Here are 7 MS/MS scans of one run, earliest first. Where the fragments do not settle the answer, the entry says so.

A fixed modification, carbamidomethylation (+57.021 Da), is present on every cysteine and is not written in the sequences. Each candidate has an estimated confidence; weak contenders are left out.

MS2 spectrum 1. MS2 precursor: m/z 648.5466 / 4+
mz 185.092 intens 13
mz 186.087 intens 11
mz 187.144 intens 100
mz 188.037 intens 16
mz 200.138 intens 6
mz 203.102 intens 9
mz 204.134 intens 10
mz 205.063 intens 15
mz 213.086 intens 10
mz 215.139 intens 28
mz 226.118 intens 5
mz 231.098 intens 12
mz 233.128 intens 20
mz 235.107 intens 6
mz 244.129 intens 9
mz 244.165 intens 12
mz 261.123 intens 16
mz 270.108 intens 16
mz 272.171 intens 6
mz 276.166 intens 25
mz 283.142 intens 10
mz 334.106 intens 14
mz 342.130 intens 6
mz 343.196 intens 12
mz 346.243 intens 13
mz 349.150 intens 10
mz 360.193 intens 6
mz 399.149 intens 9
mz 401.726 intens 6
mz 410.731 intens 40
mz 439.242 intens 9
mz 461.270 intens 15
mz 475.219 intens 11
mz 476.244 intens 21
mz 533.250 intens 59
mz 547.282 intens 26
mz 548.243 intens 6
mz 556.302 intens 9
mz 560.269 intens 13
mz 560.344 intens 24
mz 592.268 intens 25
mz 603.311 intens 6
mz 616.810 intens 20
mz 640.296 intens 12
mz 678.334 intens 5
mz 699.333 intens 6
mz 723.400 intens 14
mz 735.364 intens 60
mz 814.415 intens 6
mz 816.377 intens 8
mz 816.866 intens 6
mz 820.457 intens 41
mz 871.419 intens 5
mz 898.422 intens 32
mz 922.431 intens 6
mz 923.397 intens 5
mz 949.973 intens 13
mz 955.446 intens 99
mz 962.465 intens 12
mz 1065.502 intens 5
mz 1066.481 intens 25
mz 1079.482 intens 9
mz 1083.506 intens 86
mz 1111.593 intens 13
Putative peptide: not identified

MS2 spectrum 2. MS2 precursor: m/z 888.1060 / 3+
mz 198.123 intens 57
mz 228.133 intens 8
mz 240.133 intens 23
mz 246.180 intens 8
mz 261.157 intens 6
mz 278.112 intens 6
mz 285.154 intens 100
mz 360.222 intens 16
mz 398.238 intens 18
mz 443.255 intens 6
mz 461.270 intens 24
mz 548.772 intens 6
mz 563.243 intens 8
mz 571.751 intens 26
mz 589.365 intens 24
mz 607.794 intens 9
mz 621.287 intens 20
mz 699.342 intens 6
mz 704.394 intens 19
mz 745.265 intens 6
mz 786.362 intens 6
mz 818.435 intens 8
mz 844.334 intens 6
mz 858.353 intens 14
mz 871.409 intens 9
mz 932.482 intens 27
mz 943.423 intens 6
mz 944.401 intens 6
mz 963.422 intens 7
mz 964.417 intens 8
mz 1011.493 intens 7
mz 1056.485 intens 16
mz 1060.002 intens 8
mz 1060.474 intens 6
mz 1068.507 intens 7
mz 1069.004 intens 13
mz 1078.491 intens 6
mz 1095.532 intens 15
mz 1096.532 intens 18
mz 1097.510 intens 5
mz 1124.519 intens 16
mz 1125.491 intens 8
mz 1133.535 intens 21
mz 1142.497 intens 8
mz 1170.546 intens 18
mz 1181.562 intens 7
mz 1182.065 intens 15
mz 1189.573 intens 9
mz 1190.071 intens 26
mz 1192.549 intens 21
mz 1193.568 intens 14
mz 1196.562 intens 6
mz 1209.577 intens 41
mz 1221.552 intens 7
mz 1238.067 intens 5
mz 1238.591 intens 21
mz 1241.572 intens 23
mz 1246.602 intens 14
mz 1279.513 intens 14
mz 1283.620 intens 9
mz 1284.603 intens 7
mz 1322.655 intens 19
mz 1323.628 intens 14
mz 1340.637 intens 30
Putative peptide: unidentified

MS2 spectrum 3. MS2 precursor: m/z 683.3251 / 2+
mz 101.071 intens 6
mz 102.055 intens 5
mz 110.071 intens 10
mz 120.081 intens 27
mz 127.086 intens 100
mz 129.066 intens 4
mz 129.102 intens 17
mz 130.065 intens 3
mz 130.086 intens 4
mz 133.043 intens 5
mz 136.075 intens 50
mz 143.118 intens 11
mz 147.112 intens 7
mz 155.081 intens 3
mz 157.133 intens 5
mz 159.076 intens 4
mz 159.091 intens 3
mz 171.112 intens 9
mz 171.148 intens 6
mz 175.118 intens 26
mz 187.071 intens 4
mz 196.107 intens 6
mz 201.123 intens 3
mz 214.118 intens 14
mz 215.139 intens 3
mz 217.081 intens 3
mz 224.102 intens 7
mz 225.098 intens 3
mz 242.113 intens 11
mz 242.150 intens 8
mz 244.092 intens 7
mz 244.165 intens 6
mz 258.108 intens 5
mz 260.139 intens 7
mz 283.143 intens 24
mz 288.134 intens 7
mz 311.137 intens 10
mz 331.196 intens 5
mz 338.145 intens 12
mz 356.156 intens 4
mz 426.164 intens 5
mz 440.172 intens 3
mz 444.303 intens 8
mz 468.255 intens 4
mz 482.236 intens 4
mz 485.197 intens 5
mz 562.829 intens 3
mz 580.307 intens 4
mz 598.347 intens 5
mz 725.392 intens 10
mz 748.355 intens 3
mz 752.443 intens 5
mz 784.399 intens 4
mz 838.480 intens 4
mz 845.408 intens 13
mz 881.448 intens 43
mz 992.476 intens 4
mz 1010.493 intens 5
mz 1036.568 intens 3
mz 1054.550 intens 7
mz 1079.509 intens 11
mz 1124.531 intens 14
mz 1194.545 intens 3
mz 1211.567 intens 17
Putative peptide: not identified

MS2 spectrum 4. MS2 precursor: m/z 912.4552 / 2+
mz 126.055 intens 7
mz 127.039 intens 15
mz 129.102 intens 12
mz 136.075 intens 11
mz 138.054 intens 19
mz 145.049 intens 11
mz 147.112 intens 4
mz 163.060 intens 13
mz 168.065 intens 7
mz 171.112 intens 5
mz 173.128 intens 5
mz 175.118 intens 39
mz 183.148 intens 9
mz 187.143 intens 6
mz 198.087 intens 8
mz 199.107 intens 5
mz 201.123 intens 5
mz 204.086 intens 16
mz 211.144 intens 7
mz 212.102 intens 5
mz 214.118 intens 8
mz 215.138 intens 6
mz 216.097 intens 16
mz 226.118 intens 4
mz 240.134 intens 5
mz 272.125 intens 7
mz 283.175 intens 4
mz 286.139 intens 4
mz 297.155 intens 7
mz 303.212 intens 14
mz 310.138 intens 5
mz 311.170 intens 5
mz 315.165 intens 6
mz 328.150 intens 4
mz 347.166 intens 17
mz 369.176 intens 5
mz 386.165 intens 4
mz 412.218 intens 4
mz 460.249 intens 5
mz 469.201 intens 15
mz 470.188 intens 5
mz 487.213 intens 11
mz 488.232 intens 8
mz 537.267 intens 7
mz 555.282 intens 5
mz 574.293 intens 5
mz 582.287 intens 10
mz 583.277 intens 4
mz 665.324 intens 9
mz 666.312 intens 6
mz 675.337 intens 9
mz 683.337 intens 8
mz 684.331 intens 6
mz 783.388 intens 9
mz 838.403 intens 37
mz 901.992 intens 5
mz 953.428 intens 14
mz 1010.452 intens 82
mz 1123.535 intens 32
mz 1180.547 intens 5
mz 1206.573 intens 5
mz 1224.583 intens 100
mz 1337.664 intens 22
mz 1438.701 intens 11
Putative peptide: unassigned

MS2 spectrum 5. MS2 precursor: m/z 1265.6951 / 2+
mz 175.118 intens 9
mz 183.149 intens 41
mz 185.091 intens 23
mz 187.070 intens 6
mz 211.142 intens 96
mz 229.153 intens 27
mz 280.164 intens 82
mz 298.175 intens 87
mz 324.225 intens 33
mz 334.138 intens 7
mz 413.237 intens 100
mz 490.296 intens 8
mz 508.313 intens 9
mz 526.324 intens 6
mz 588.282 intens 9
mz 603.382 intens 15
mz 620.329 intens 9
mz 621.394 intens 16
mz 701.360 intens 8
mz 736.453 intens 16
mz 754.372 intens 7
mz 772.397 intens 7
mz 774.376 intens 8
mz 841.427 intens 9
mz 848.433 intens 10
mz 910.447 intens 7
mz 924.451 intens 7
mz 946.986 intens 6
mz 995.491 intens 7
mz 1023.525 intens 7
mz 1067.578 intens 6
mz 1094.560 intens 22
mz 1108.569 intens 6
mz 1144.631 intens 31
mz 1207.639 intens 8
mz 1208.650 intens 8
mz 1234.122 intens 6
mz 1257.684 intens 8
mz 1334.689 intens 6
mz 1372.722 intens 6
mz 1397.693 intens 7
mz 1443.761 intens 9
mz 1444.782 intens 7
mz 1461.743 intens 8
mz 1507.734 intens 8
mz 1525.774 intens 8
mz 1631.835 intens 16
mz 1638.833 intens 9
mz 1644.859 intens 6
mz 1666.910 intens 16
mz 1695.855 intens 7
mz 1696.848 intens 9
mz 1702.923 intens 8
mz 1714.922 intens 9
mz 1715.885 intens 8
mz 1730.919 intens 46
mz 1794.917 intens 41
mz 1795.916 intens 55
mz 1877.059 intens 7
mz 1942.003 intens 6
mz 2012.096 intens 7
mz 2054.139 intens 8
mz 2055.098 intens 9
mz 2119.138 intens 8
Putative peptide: AAQM(+15.99)GILALM(+15.99)VHEQLGVPIIPSLP
Confidence: 0.90
Annotated peaks: y2-H2O 211.142, y2 229.153, y3-H2O 298.175, y4 413.237, y5-H2O 508.313, y5 526.324, b6 588.282, y6-H2O 621.394, b7 701.360, y7 736.453, b14-H2O(2+) 754.372, b8 772.397, b16(2+) 848.433, b13 1397.693, b14-CH4SO 1461.743, b14-H2O 1507.734, b14 1525.774, b15 1638.833, b16 1695.855, b16 isotope 1696.848, b17-CH4SO 1730.919, b17 1794.917, b17 isotope 1795.916, b20-CH4SO 2054.139

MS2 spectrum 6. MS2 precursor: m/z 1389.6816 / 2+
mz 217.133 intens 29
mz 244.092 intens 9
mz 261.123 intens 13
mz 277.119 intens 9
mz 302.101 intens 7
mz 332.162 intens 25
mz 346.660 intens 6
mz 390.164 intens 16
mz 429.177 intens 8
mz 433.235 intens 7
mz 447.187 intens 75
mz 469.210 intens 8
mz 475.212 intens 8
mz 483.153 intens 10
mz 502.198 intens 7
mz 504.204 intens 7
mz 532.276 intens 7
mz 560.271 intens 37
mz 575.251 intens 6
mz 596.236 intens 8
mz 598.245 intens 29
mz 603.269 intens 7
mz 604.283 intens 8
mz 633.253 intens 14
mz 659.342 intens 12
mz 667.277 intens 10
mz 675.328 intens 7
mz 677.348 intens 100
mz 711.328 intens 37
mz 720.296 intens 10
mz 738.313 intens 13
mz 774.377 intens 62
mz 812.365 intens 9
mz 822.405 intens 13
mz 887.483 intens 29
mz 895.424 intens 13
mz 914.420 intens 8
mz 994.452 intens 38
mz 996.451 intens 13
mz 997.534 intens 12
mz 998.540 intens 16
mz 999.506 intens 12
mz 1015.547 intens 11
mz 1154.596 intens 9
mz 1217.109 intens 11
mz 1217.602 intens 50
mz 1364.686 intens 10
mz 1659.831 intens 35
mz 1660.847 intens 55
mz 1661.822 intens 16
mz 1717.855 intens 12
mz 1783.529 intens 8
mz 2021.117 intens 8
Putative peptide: DGYM(+15.99)LAAPGGEGAEITTIQPLPFSDLV
Confidence: 0.90
Annotated peaks: GGE internal 244.092, M(+15.99)LA internal 332.162, y4 433.235, PFSD internal 447.187, b4 483.153, PFSDL internal 560.271, b5 596.236, y6-H2O 659.342, b6 667.277, y6 677.348, b7-H2O 720.296, b7 738.313, y8 887.483, y9-H2O 997.534, y9 1015.547

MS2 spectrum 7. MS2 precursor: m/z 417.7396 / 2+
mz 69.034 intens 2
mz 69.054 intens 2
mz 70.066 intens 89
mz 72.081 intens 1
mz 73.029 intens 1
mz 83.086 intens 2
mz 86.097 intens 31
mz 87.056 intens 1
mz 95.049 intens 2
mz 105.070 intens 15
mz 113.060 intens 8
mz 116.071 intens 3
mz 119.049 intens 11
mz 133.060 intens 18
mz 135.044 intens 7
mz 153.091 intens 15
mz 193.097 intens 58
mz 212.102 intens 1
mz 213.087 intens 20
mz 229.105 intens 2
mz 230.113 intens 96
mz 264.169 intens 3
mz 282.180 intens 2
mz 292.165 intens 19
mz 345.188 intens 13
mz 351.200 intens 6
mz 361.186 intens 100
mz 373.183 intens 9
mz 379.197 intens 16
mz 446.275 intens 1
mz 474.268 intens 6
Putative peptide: unassigned

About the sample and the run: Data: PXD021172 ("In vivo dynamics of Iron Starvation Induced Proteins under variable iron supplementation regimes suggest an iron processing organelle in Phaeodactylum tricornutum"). The sample was sourced from Phaeodactylum tricornutum. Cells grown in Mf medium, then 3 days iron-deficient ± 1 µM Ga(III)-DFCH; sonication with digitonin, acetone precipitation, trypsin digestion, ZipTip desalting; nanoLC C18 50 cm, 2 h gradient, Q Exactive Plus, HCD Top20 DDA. Experimental condition: material: cells. Proteins were digested with trypsin. MS instrument: Q Exactive Plus.